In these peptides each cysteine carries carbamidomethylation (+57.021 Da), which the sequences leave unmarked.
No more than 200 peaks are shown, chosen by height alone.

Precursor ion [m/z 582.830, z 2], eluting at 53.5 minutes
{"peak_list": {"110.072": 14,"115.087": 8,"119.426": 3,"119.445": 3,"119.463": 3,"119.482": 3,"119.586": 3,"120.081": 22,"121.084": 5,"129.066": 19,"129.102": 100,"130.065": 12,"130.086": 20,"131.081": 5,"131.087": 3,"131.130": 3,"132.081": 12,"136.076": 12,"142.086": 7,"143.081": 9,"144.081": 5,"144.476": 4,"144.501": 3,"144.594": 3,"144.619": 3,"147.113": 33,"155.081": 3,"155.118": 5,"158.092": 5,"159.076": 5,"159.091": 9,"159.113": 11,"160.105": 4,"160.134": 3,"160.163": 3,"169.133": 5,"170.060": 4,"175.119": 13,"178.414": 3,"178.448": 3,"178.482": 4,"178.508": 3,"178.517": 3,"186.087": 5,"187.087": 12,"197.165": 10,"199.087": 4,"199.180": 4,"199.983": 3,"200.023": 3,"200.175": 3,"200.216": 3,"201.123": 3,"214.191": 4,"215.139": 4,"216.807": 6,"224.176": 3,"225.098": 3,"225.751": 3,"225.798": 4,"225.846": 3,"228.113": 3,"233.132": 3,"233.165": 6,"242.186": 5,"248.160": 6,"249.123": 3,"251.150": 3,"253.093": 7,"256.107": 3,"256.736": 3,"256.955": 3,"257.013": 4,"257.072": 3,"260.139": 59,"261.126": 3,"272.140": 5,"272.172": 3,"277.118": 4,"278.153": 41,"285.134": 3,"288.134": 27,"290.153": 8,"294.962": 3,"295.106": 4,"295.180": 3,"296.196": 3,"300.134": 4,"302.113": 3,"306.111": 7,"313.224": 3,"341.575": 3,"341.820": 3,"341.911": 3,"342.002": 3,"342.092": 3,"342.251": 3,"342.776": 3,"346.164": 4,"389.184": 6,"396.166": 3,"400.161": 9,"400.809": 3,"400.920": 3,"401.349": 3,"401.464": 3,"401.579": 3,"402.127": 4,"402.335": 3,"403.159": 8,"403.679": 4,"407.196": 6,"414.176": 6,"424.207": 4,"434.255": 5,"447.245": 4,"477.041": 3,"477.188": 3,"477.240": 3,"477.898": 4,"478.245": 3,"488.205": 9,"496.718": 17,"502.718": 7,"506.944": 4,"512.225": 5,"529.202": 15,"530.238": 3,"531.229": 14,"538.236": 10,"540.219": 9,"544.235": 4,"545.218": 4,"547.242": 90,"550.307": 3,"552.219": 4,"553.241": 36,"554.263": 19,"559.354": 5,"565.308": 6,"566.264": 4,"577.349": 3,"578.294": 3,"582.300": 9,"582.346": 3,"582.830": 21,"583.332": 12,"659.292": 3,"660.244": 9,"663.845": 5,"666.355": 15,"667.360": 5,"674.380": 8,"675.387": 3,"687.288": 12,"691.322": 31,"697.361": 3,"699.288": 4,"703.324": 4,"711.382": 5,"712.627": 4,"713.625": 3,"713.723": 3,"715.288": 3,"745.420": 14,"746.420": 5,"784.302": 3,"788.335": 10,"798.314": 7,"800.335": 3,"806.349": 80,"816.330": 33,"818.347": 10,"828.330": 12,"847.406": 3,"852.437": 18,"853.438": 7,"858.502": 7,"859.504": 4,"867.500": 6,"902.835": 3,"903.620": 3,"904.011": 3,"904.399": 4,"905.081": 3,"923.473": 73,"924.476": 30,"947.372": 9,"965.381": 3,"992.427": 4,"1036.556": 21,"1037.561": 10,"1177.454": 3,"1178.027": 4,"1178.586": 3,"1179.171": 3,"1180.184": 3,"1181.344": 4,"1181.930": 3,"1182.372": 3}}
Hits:
* KIAWTQVYR (90%)
Monoisotopic mass: 1163.6451 Da
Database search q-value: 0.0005
From protein: Ribosome biogenesis protein RLP24 (A0A0F7SGX5)
Residues: 48-56
Organism: Phaffia rhodozyma
Observed mass: 1163.645 Da
Assignments: 175.119 y1, 565.308 y4, 666.355 y5, 852.437 y6, 923.473 y7, 1036.556 y8, 242.186 b2, 313.224 b3, 158.092 y1-NH3, 224.176 b2-H2O, 296.196 b3-NH3, 711.382 b6-NH3, 214.191 a2, 582.830 p++, 136.076 immonium Y, 159.091 immonium W, 583.332 p++ M+1, 667.360 y5 M+1, 853.438 y6 M+1, 924.476 y7 M+1, 1037.561 y8 M+1
Probable co-eluting peptide: TGM[Oxidation]LADASIIR, charge 2, m/z 582.31; its peaks: 159.076 b2, 306.111 b3, 559.354 y5, 674.380 y6, 745.420 y7, 858.502 y8

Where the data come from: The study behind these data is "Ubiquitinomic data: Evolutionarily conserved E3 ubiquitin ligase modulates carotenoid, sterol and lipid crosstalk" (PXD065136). Organism(s): Phaffia rhodozyma. Cleaved with trypsin. Data were collected with HCD fragmentation on Q Exactive HF-X.